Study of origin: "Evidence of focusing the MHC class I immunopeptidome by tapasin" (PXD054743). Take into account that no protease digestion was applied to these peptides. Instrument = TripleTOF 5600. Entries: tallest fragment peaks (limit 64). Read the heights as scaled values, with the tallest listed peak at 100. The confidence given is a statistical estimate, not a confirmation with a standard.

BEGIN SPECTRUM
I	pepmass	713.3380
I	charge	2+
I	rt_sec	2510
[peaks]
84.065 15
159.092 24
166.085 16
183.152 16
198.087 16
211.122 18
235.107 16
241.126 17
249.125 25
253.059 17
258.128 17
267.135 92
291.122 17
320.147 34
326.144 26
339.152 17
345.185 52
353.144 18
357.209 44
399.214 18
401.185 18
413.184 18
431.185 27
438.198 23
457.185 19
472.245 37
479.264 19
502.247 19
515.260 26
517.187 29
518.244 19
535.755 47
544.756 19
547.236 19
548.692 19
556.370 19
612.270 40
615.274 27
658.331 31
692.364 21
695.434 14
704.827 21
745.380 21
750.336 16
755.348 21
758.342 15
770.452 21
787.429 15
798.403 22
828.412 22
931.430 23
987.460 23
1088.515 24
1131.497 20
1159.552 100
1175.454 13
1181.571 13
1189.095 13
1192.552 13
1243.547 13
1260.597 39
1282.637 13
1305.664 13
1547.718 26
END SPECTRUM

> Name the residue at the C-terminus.
F, phenylalanine.

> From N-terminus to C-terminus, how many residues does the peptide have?
12 residues.

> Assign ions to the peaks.
y(1) +F (166.085), y(2) +T (267.135), b(3) +KEV (357.209), b(4) +D (472.245), b(5) +W (658.331), b(8) +SQN (987.460), b(9) +T (1088.515), b(9)²⁺ (544.756), b(10) +A (1159.552), b(11) +T (1260.597), y(2)-H2O (249.125), y(7)-H2O (750.336), b(9)-H2O²⁺ (535.755), b(11)-NH3 (1243.547), p-NH3²⁺ (704.827), internal VDW (401.185), imm(W) (159.092)

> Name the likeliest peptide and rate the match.
KEVDWSQNTATF (secure, 99%)